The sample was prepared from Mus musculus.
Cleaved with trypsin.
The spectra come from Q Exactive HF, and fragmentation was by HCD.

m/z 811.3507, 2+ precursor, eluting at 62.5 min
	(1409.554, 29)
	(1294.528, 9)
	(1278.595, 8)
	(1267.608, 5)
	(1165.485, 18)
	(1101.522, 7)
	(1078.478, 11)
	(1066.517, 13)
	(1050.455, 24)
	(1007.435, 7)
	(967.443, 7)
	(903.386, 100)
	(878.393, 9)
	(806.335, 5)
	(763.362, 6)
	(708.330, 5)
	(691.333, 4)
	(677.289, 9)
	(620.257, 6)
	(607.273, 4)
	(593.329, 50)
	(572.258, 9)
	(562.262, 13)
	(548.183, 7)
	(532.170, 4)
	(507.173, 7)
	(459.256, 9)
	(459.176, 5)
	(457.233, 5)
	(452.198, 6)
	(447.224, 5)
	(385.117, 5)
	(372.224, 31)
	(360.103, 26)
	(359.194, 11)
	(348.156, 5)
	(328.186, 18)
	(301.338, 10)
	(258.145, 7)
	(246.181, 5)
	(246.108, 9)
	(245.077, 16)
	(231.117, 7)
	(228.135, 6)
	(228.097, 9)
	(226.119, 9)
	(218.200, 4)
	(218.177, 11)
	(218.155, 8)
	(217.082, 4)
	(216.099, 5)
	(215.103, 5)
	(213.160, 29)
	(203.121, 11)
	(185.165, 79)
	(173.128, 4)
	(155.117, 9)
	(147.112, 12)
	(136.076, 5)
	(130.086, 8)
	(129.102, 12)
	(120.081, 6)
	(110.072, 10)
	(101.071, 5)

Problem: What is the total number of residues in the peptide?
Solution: Length: 14 residues.

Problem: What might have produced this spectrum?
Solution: LVDEDFPEDCSPQK (0.90)

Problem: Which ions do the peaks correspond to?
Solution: 147.112 [y(1)] | 372.224 [y(3)] | 459.256 [y(4)] | 562.262 [y(5)] | 677.289 [y(6)] | 806.335 [y(7)] | 903.386 [y(8)] | 452.198 [y(8)++] | 1050.455 [y(9)] | 1165.485 [y(10)] | 1294.528 [y(11)] | 1409.554 [y(12)] | 213.160 [b(2)] | 328.186 [b(3)] | 457.233 [b(4)] | 572.258 [b(5)] | 129.102 [y(1)-H2O] | 130.086 [y(1)-NH3] | 258.145 [y(2)-NH3] | 185.165 [a(2)] | 215.103 [internal VD] | 217.082 [internal DE-CO] | 226.119 [internal PQ] | 245.077 [internal DE] | 360.103 [internal DED] | 459.176 [internal VDED] | 507.173 [internal DEDF] | 532.170 [internal PEDCS] | 101.071 [Imm-Q] | 120.081 [Imm-F]

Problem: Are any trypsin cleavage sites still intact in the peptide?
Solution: Missed sites: 0.

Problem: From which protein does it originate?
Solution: RAB7A-interacting MON1-CCZ1 complex subunit 1 (Rimoc1, Q8BR90), residues 82 to 95.

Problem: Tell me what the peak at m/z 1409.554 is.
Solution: You are looking at y(12) at m/z 1409.554, which corresponds to the last 12 residues (DEDFPEDCSPQK), charge 1+.

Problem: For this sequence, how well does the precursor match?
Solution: Error -6.7 ppm vs. calculated m/z 811.3562.